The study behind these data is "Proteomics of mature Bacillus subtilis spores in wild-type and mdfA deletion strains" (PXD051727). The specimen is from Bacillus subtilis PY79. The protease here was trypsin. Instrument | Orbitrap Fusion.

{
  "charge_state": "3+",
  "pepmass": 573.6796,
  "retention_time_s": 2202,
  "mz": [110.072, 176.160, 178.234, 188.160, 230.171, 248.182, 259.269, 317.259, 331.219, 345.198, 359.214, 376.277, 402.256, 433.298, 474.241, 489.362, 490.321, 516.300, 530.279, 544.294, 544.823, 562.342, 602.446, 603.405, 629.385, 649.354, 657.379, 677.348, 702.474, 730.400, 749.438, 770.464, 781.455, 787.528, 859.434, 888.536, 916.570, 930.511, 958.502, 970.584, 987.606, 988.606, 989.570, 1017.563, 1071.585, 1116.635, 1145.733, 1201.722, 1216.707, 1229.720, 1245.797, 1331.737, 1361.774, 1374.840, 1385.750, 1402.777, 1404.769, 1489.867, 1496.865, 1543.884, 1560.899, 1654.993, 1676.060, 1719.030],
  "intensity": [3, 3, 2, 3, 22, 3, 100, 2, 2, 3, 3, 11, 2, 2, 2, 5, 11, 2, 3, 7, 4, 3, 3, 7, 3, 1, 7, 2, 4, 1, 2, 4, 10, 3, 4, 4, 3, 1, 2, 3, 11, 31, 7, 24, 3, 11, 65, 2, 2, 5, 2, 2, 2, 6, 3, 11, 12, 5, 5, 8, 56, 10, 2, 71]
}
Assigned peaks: 376.277 is y1, 433.298 is y2, 490.321 is y3, 603.405 is y4, 702.474 is y5, 1245.797 is y8, 1374.840 is y9, 345.198 is b1, 474.241 is b2, 1017.563 is b5, 1116.635 is b6, 1229.720 is b7, 989.570 is a5, 1201.722 is a7, 1719.030 is prec, 230.171 is whole tag
Shortlist: {"(tmt)-N(deam)EK(tmt)GEVIGGK(tmt)": "fairly high"}
Mods: a TMT 6/10/11-plex tag on the N-terminus, deamidation on N1, a TMT 6/10/11-plex tag on K3 and a TMT 6/10/11-plex tag on K10
Molecular formula: C67[13C]12H134N15[15N]3O23
Mass error: -0.8 ppm
Matched intensity: 31%
Bond coverage: 7 of 9
Protein match: Methionine--tRNA ligase (metG, P37465)
Protein's organism: Bacillus subtilis
Measured neutral mass: 1718.017 Da